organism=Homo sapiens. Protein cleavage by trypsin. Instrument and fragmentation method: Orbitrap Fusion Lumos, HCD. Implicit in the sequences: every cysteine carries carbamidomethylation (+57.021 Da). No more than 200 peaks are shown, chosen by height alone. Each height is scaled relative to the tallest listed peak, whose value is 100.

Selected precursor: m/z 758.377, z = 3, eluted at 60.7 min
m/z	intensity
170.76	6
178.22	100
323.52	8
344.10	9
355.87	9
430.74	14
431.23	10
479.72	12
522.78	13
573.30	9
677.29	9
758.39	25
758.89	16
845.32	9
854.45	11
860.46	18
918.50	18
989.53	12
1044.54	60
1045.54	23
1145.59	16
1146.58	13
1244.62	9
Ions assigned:
860.46,y7
430.74,y7^2+
1044.54,y9 +PS
522.78,y9^2+
1145.59,y10 +T
573.30,y10^2+
431.23,y7^2+ 13C
1045.54,y9 13C
1146.58,y10 13C
Putative peptide: MDQEQAALAAVTPSPTSASK(+114.04)R
ID confidence: tentative, 60%
Also possible: other (tentative, 40%)
Observed mass: 2272.109 Da